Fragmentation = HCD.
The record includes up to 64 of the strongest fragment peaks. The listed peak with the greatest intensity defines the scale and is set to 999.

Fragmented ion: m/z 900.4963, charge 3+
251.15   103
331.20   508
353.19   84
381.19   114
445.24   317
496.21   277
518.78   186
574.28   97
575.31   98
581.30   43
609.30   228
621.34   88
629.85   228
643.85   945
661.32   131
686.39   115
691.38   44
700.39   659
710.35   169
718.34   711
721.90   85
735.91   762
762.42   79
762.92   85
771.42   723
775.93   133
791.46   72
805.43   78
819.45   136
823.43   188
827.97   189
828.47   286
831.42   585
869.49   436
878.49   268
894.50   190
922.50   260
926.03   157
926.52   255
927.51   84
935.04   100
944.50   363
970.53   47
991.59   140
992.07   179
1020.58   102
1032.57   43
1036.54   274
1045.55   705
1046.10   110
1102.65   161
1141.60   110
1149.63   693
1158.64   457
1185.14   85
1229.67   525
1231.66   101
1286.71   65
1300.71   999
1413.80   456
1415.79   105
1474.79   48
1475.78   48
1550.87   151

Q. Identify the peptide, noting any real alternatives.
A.
1. VGSHDLTLVNLHLAALTLLGSENPSK: 0.99

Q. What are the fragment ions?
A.
1300.71	y13
643.85	b12++
735.91	b14++
771.42	b15++
718.34	y7
1045.55	y10
1149.63	b11
700.39	b13++
831.42	y8
1229.67	y12
331.20	y3
1158.64	y11
1413.80	y14
869.49	b17-H2O++
944.50	y9
445.24	y4
828.47	b16++ 13C
496.21	b5
1036.54	b10
878.49	b17++
922.50	b9
926.52	b18-NH3++
609.30	b6
894.50	prec-H2O+++
827.97	b16++
823.43	b8
518.78	b10++
710.35	b7
1102.65	y21++
926.03	b18-H2O++
819.45	b16-NH3++
775.93	y15++
661.32	y6
381.19	b4
1046.10	y20++
251.15	int LH
935.04	b18++
575.31	b11++
574.28	y5
762.92	b15-NH3++
1185.14	b23++
353.19	a4
762.42	b15-H2O++
805.43	b8-H2O
691.38	b13-H2O++
581.30	a6

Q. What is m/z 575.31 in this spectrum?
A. m/z 575.31 represents b11++, namely the first 11 residues (VGSHDLTLVNL), charge 2+.